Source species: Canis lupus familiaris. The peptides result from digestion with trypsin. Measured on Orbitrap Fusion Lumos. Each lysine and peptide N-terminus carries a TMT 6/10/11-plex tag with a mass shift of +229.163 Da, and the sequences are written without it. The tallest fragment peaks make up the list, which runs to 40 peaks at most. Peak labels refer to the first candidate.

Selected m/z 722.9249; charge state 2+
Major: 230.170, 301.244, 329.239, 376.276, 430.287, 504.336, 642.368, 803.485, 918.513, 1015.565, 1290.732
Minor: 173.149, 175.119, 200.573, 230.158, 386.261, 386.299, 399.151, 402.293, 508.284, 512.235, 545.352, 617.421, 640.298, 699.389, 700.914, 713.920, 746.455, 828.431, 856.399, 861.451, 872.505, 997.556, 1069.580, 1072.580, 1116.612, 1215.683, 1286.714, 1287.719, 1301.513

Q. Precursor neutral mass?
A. 1443.835 Da, the result of (m/z minus 1.00728) times 2.

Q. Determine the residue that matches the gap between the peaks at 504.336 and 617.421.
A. Measured gap 113.085 versus residue mass 113.084: a match to leucine or isoleucine (L/I).

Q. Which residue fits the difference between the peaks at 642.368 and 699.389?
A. Gap: 57.021 | Match: glycine (G) | Residue mass: 57.021

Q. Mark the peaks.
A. y1 +K (376.276), y2 +Q (504.336), y3 +I (617.421), y4 +E (746.455), y5 +G (803.485), y6 +N[+0.9840] (918.513), y7 +P (1015.565), y7^2 (508.284), y8 +T (1116.612), b1 +V (329.239), b2 +T (430.287), b4 +PN[+0.9840] (642.368), b5 +G (699.389), b6 +E (828.431), b8 +IQ (1069.580), y7-18 (997.556), a1 (301.244), a2 (402.293), parent-18^2 (713.920), int PN[+0.9840]GE (399.151), int PN[+0.9840]GEI (512.235), int PN[+0.9840]GEIQ (640.298), tag ion (230.170)

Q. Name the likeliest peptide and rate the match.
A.
1. VTPN[+0.9840]GEIQK [near certain, 99%]

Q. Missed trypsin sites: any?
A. Zero.

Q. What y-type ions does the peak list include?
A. y1, y2, y3, y4, y5, y6, y7 and y8.